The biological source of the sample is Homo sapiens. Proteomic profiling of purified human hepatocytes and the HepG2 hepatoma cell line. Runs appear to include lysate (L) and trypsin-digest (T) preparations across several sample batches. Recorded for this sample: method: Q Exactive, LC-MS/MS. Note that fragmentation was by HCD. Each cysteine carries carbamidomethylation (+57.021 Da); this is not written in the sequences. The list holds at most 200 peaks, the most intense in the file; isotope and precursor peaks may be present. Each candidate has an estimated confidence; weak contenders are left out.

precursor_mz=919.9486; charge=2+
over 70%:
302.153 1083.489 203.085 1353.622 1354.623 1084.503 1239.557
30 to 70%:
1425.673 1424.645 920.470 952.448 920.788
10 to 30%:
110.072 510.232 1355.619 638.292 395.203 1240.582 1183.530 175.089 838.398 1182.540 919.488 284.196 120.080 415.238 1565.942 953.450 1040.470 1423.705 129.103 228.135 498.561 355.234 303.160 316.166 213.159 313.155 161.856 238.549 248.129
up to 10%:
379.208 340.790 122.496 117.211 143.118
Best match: MAVLANGVMNSLQDRYG - high
Precursor error: +0.6 ppm | Backbone bonds with an ion: 10 of 16 | From protein: ADP-ribosylation factor GTPase-activating protein 2 (ARFGAP2, Q8N6H7) | Protein's organism: Homo sapiens | Order not shown by the fragments: M1-A2, N6-V8, S11-L12, R15-G17
Matched peaks:
175.089,a2
203.085,b2
213.159,VL internal
284.196,AVL internal
302.153,b3
303.160,b3 isotope
355.234,AVLA internal
395.203,y3
415.238,b4
510.232,y4
638.292,y5
838.398,y7
952.448,y8
953.450,y8 isotope
1083.489,y9
1353.622,y12
1354.623,y12 isotope
1355.619,y12 2nd isotope
1424.645,y13